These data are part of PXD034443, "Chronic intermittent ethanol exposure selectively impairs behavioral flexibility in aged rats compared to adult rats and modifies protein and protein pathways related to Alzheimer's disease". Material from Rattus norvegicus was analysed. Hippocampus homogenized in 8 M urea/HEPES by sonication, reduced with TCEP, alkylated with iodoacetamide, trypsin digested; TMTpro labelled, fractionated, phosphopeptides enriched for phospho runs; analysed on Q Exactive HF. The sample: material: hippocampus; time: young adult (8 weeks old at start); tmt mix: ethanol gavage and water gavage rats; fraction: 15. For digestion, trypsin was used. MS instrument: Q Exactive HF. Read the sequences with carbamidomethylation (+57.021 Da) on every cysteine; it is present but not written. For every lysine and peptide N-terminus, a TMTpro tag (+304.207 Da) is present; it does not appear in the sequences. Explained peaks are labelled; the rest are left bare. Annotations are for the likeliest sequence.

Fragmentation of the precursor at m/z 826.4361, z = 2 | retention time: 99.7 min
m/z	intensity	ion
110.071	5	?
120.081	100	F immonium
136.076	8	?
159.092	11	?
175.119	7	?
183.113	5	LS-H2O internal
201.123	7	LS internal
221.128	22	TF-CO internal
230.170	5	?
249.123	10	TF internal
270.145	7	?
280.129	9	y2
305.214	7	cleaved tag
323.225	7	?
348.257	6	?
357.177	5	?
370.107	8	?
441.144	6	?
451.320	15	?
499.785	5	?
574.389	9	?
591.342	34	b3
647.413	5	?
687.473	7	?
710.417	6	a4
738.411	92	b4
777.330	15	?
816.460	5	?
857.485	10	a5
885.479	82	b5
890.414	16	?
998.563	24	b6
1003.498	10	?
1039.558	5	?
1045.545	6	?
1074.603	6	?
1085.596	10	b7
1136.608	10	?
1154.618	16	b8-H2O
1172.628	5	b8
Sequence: TGQFFLSSVTFN (prob. 99%)
Mods: only the fixed ones | Elemental formula: C71[13C]7H115N15[15N]2O22 | Calculated monoisotopic mass: 1650.8578 Da | Intensity explained: 70% | Bonds covered: 7 of 11 | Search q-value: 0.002 | Taxon: Rattus norvegicus | Neutral mass: 1650.858 Da | Cleavage: one end was not made by the enzyme